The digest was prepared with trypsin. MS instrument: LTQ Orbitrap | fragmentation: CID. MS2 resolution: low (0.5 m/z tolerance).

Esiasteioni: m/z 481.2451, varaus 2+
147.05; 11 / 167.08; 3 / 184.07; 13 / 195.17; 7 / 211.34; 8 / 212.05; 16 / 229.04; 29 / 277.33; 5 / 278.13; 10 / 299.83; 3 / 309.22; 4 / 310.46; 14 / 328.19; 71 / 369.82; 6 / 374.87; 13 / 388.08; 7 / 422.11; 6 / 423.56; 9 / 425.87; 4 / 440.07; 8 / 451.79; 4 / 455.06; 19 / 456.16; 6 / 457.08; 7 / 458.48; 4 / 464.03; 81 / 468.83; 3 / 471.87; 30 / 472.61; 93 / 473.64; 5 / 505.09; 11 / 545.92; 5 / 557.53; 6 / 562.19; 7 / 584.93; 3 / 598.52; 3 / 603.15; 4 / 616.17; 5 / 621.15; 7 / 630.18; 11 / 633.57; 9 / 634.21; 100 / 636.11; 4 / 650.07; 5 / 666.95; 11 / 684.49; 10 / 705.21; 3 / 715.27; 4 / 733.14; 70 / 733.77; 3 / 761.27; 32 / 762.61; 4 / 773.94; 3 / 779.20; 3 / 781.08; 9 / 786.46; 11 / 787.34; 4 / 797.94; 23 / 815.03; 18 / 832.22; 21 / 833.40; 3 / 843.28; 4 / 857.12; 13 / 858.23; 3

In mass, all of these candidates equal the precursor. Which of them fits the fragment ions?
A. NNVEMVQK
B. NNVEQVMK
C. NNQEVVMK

Choice B, NNVEQVMK. b and y ion matches: 8 for A, 11 for B and 7 for C.

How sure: 0.99
Fragment matches: 147.05 (y1), 212.05 (b2-NH3), 229.04 (b2), 278.13 (y2), 328.19 (b3), 440.07 (b4-NH3), 457.08 (b4), 472.61 (parent-H2O++), 505.09 (y4), 616.17 (y5-H2O), 634.21 (y5), 684.49 (b6), 715.27 (y6-H2O), 733.14 (y6)